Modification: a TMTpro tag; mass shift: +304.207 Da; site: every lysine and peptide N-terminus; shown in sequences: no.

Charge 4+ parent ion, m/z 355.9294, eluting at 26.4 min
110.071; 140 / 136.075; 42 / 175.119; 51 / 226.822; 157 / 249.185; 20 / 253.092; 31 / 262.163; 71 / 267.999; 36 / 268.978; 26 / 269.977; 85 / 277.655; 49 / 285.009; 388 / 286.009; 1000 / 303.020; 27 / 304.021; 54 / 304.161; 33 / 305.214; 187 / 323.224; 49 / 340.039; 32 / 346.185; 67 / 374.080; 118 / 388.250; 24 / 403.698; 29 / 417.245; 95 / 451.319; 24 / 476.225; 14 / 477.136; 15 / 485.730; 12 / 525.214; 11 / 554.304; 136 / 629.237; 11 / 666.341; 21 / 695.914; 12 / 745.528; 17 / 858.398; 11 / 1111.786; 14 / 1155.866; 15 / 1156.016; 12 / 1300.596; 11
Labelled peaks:
y1: 175.12
y2: 304.16
y3: 417.25
y4: 554.30
y4²⁺: 277.66
y5²⁺: 346.19
y6²⁺: 403.70
y7-H2O²⁺: 476.23
b3-CH4SO: 666.34
imm. H: 110.07
imm. Y: 136.08
intact tag: 305.21
Proposed sequence: M[+15.9949]YDHHLER
Certainty: 0.99
Other possibilities: none found
Modifications: oxidation on M1
Elemental formula: C55[13C]7H94N16[15N]2O18S
Cleavages seen: 6 of 7
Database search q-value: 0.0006
From protein: Octaprenyl diphosphate synthase (ispB, Q6MQB9)
Position in protein: 281-288
Order not fixed by the main ion series: M1-Y2

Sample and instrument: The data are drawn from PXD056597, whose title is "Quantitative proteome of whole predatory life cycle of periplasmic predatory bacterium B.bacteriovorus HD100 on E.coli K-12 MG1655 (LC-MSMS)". The biological source of the sample is Bdellovibrio bacteriovorus HD100. Sample details: strain: HD100 and K-12 MG1655; material: cell pellet; genotype: wild type; medium: Ca/HEPES buffer. Digestion protease: trypsin. MS used: Orbitrap Fusion Lumos.